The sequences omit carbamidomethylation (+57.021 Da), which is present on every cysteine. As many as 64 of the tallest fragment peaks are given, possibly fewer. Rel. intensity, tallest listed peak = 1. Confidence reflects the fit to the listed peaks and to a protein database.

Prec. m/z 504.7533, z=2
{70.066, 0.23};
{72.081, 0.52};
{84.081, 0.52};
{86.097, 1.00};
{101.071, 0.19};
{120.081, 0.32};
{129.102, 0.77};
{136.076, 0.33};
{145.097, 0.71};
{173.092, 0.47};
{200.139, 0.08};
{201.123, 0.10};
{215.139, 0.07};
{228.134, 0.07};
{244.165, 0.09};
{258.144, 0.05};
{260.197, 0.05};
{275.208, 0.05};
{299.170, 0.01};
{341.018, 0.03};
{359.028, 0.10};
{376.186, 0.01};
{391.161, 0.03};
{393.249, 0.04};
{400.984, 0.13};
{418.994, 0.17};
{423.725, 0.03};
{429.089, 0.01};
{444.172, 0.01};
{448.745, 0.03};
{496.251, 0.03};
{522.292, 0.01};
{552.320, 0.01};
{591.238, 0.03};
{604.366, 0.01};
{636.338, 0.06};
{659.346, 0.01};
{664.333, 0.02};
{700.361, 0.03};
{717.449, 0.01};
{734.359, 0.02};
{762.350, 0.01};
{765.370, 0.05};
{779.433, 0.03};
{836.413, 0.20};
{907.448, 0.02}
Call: TAAENEFVK
Probability correct: 99%
Calculated monoisotopic mass: 1007.4924 Da | Error: -0.3 ppm | Explained intensity: 55% | Backbone bonds with an ion: 6 of 8 | Precursor neutral mass: 1007.492 Da
Explained peaks:
{70.066, 0.23} <unknown>;
{72.081, 0.52} <imm V>;
{84.081, 0.52} <imm K-NH3>;
{86.097, 1.00} <unknown>;
{101.071, 0.19} <unknown>;
{120.081, 0.32} <imm F>;
{129.102, 0.77} <y1-H2O>;
{136.076, 0.33} <unknown>;
{145.097, 0.71} <a2>;
{173.092, 0.47} <b2>;
{200.139, 0.08} <unknown>;
{201.123, 0.10} <unknown>;
{215.139, 0.07} <unknown>;
{228.134, 0.07} <unknown>;
{244.165, 0.09} <unknown>;
{258.144, 0.05} <unknown>;
{260.197, 0.05} <unknown>;
{275.208, 0.05} <unknown>;
{299.170, 0.01} <unknown>;
{341.018, 0.03} <unknown>;
{359.028, 0.10} <unknown>;
{376.186, 0.01} <internal EFV>;
{391.161, 0.03} <internal NEF>;
{393.249, 0.04} <y3>;
{400.984, 0.13} <unknown>;
{418.994, 0.17} <unknown>;
{423.725, 0.03} <unknown>;
{429.089, 0.01} <unknown>;
{444.172, 0.01} <internal AENE>;
{448.745, 0.03} <unknown>;
{496.251, 0.03} <unknown>;
{522.292, 0.01} <y4>;
{552.320, 0.01} <unknown>;
{591.238, 0.03} <unknown>;
{604.366, 0.01} <unknown>;
{636.338, 0.06} <y5>;
{659.346, 0.01} <unknown>;
{664.333, 0.02} <unknown>;
{700.361, 0.03} <unknown>;
{717.449, 0.01} <unknown>;
{734.359, 0.02} <unknown>;
{762.350, 0.01} <unknown>;
{765.370, 0.05} <y6>;
{779.433, 0.03} <unknown>;
{836.413, 0.20} <y7>;
{907.448, 0.02} <y8>

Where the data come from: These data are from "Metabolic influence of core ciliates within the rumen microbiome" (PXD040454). In terms of species, the sample is from Capra hircus. Genome-centric metaproteomics of rumen fluid from lactating cattle and goats fed a control diet or a diet supplemented with corn oil and wheat starch, to describe the metabolic niches of rumen protozoa (ciliates) relative to bacteria and their link to methane emission. This dataset holds goat rumen fluid metaproteomes. Sample conditions: material: rumen fluid. Digestion of the proteins employed trypsin. The mass spectrometer was Q Exactive HF.